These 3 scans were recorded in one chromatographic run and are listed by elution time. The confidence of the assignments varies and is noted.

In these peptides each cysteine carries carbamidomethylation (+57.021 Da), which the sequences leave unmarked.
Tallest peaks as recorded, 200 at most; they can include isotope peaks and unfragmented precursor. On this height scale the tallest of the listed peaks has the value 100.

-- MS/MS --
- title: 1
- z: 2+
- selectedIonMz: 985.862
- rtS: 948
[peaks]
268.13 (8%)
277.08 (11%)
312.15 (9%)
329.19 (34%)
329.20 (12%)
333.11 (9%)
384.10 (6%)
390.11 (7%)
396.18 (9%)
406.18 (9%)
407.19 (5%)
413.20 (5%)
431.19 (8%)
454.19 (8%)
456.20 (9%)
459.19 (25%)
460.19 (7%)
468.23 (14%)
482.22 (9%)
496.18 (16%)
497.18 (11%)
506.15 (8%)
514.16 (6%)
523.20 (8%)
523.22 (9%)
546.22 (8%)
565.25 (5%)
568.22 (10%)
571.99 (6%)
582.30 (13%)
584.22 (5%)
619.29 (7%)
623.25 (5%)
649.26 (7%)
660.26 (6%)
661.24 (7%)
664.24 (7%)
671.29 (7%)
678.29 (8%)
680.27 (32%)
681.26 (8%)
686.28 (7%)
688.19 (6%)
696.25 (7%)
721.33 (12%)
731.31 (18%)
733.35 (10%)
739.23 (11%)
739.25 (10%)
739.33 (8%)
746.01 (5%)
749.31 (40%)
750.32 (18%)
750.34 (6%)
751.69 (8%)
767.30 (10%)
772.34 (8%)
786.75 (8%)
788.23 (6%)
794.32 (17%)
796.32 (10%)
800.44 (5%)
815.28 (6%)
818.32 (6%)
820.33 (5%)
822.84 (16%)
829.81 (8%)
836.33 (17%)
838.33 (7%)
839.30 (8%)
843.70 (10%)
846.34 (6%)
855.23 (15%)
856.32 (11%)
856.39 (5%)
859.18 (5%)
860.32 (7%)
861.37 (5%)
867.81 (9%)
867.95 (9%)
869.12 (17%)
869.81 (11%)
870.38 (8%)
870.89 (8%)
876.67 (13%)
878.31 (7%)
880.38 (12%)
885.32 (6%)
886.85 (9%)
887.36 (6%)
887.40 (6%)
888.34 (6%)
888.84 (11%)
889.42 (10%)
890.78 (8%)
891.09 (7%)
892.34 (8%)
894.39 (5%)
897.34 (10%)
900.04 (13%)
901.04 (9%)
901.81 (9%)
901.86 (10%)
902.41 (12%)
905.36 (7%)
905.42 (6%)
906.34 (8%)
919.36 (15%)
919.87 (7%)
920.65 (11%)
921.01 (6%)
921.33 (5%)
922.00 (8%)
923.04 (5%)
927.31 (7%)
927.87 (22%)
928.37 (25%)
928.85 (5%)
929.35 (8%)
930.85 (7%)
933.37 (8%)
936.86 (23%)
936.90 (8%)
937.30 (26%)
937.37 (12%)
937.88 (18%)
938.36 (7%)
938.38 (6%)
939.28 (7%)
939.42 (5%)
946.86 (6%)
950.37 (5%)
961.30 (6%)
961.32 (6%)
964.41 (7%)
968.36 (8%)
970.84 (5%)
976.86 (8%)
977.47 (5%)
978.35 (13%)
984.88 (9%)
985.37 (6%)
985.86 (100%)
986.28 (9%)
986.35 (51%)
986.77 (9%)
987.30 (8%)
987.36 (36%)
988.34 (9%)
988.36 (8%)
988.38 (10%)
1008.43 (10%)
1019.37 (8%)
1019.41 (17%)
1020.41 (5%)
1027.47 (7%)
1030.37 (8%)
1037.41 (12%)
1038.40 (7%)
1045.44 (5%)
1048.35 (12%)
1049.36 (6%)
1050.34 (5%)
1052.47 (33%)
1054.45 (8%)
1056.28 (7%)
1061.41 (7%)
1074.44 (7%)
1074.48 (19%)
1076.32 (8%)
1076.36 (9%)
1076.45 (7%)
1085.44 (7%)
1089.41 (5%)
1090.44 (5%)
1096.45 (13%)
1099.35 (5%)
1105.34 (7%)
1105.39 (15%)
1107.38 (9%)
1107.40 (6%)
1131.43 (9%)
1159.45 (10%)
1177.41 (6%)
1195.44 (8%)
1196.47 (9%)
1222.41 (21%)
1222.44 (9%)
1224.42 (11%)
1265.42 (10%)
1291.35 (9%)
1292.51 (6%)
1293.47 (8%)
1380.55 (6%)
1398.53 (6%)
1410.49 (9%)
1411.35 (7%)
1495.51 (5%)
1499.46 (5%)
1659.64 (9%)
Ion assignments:
329.19 → y3 +PGR
496.18 → y4 +S[Phospho]
680.27 → y6 +PS
794.32 → y7 +N
1048.35 → y9 +S[Phospho]S
1222.41 → y11 +SS
277.08 → b2 +M[Oxidation]E
749.31 → b7
836.33 → b8 +S
1177.41 → b11 +SS[Phospho]S
582.30 → y6-H3PO4
950.37 → y9-H3PO4
1037.41 → y10-H3PO4
1195.44 → y12-H3PO4
739.25 → y14-NH3^2+
839.30 → y16-NH3^2+
413.20 → b4-CH4SO
459.19 → b4-H2O
546.22 → b5-H2O
660.26 → b6-H2O
661.24 → b6-NH3
731.31 → b7-H2O
772.34 → b8-CH4SO
818.32 → b8-H2O
905.36 → b9-H2O
906.34 → b9-NH3
936.86 → prec-H3PO4^2+
976.86 → prec-H2O^2+
985.86 → prec^2+
460.19 → b4-H2O isotope
750.32 → b7 isotope
986.35 → prec^2+ isotope
1049.36 → y9 isotope
Proposed peptide: M[Oxidation]ETVSNASSS[Phospho]SNPSS[Phospho]PGR (low, 40%); else M[Oxidation]ETVSNASS[Phospho]SSNPSS[Phospho]PGR (very low, 25%); else M[Oxidation]ETVSNASSSS[Phospho]NPSS[Phospho]PGR (very low, 15%); else another sequence or form (very low, 20%)
The site of the modification is ambiguous.

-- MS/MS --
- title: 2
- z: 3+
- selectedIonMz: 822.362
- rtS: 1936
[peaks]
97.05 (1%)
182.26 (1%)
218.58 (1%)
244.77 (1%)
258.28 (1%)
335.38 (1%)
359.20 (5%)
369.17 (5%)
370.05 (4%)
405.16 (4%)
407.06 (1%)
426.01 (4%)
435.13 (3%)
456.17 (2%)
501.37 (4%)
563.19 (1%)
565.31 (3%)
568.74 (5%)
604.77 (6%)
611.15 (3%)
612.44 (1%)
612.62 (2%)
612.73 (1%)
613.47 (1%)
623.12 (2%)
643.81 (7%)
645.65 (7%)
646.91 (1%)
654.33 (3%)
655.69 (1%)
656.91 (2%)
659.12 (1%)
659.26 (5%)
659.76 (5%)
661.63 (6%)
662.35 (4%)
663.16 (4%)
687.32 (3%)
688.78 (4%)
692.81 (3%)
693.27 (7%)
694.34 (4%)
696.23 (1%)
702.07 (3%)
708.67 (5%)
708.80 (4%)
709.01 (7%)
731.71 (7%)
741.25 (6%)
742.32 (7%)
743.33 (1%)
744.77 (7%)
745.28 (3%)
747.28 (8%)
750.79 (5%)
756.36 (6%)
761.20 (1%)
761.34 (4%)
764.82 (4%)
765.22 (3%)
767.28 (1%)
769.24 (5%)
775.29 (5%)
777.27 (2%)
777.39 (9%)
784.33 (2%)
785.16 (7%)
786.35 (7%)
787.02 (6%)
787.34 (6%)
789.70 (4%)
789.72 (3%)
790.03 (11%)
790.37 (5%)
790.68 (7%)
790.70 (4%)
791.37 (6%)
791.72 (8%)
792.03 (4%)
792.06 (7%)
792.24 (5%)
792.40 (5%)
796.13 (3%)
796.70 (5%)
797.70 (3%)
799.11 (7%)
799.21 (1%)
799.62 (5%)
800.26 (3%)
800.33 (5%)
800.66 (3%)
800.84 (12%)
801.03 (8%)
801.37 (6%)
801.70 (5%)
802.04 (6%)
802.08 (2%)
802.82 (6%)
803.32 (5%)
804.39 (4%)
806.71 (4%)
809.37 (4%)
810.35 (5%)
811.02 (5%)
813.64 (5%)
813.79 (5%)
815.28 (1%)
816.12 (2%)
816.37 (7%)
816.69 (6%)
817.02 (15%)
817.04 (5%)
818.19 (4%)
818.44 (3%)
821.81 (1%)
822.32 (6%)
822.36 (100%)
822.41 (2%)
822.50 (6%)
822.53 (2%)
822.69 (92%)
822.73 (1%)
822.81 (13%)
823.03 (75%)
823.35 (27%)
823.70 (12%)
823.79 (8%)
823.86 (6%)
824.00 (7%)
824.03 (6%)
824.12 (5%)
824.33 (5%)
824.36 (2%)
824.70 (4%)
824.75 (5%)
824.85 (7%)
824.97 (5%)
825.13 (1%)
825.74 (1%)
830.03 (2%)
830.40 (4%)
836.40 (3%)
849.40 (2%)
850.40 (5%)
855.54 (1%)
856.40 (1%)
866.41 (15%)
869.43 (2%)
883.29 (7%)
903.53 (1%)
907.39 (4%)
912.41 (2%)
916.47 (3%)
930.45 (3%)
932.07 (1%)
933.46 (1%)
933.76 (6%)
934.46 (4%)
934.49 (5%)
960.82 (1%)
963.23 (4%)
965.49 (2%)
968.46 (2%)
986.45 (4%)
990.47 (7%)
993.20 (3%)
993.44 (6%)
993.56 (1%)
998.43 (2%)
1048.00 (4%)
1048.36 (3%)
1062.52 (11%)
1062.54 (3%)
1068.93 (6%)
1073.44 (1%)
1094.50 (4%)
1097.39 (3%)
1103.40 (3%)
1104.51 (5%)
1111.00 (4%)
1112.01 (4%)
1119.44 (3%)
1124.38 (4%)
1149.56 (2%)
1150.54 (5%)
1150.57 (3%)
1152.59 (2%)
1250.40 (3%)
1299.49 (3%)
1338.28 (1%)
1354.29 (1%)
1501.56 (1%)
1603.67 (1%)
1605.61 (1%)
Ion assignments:
359.20 → y3 +SPR
654.33 → y6 +ASH
866.41 → y8 +PD
965.49 → y9 +V
1062.54 → y10 +P
1149.56 → y11 +S
643.81 → y12^2+ +H
933.46 → y18^2+
1111.00 → y21^2+ +GMS[Phospho]
750.79 → b14^2+
800.33 → b15^2+ +V
849.40 → y8-NH3
1048.36 → b10-H2O
1299.49 → b12-NH3
693.27 → b13-H2O^2+
789.70 → prec-H3PO4^3+
801.03 → prec-CH4SO^3+
816.37 → prec-H2O^3+
816.69 → prec-NH3^3+
822.36 → prec^3+
801.37 → prec-CH4SO^3+ isotope
801.70 → prec-CH4SO^3+ 2nd isotope
802.04 → prec-CH4SO^3+ 3rd isotope
Proposed peptide: M[Oxidation]PGMS[Phospho]PANPSLHSPVPDASHSPR (low, 40%); else MPGM[Oxidation]S[Phospho]PANPSLHSPVPDASHSPR (very low, 20%); else M[Oxidation]PGMSPANPS[Phospho]LHSPVPDASHSPR (very low, 15%); else M[Oxidation]PGMSPANPSLHS[Phospho]PVPDASHSPR (very low, 10%)
The site of the modification is ambiguous.

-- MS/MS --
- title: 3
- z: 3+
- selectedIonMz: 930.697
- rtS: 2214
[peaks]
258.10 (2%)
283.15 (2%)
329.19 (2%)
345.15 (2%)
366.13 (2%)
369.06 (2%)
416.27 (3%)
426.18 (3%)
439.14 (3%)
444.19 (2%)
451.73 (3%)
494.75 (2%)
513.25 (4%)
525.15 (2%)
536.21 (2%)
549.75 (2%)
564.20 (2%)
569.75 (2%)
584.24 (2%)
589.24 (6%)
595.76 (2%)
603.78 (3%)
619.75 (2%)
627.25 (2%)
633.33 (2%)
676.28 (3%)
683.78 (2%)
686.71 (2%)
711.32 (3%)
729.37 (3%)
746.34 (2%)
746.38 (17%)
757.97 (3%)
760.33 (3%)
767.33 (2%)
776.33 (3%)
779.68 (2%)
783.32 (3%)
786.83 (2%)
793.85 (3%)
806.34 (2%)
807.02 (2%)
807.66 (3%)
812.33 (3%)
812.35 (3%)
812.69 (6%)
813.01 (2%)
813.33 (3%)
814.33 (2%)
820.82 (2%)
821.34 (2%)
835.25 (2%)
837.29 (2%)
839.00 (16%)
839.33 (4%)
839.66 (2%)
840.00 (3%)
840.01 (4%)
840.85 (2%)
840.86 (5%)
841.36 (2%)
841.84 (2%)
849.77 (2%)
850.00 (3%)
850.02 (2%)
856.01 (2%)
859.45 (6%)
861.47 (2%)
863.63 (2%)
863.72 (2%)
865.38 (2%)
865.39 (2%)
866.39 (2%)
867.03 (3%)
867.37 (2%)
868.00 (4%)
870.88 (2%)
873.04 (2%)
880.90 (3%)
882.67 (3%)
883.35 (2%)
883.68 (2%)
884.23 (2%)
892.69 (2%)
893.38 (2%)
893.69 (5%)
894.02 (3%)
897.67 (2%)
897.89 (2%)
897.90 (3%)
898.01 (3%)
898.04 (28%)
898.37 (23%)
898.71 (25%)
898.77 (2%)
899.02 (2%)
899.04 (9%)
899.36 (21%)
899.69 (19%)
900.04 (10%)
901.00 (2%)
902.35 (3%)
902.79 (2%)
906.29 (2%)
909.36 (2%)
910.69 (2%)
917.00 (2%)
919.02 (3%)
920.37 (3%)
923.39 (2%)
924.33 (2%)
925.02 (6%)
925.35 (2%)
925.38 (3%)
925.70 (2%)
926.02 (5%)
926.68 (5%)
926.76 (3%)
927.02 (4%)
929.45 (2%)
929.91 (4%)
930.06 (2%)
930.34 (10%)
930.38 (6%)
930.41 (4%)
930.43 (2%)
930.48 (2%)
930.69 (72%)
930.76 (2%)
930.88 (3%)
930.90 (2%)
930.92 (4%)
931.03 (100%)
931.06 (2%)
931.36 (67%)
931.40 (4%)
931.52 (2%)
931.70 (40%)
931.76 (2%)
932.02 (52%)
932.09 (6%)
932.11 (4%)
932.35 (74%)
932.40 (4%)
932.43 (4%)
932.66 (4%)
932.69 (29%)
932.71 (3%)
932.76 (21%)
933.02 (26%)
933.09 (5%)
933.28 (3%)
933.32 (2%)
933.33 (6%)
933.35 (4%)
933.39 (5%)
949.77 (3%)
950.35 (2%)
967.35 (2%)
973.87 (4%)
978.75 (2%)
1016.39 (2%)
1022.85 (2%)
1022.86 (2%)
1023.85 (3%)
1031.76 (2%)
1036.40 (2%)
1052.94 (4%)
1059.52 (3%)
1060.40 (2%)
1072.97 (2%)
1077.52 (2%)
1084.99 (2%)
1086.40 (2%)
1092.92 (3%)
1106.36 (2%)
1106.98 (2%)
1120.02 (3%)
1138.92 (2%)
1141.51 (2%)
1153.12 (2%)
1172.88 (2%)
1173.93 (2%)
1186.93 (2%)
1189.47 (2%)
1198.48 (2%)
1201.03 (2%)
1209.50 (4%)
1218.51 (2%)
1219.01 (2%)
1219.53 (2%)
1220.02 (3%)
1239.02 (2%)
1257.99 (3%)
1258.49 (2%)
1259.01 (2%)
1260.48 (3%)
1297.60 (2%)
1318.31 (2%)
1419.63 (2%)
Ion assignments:
416.27 → y4
746.38 → y7 +NSE
859.45 → y8 +L
494.75 → y9^2+ +E
783.32 → y13^2+
840.85 → y14^2+ +D
1173.93 → y20^2+
1257.99 → y22^2+ +PA
839.00 → y22^3+
444.19 → b5
1022.86 → b18^2+
569.75 → y10-NH3^2+
627.25 → y11-NH3^2+
426.18 → b5-H2O
589.24 → b6-H2O
676.28 → b7-H2O
973.87 → b18-H3PO4^2+
1138.92 → b21-H3PO4^2+
898.04 → prec-H3PO4^3+
925.02 → prec-NH3^3+
839.33 → y22^3+ isotope
839.66 → y22^3+ 2nd isotope
840.00 → y22^3+ 3rd isotope
898.37 → prec-H3PO4^3+ isotope
898.71 → prec-H3PO4^3+ 2nd isotope
899.04 → prec-H3PO4^3+ 3rd isotope
925.35 → prec-NH3^3+ isotope
1258.49 → y22^2+ isotope
Proposed peptide: GSMPAYSGNNMDKS[Phospho]DS[Phospho]ELNSEVAAR (moderate, 75%); else GSMPAYS[Phospho]GNNMDKS[Phospho]DSELNSEVAAR (very low, 5%); else GSMPAYS[Phospho]GNNMDKSDS[Phospho]ELNSEVAAR (very low, 5%); else another sequence or form (very low, 15%)
The site of the modification is ambiguous.

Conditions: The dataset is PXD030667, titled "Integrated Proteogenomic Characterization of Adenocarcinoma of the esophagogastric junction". Sample species: Homo sapiens. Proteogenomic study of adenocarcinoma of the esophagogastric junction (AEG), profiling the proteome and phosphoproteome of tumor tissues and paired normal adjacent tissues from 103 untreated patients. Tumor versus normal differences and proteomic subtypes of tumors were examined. Protein digestion was performed with trypsin. MS used: autoflex.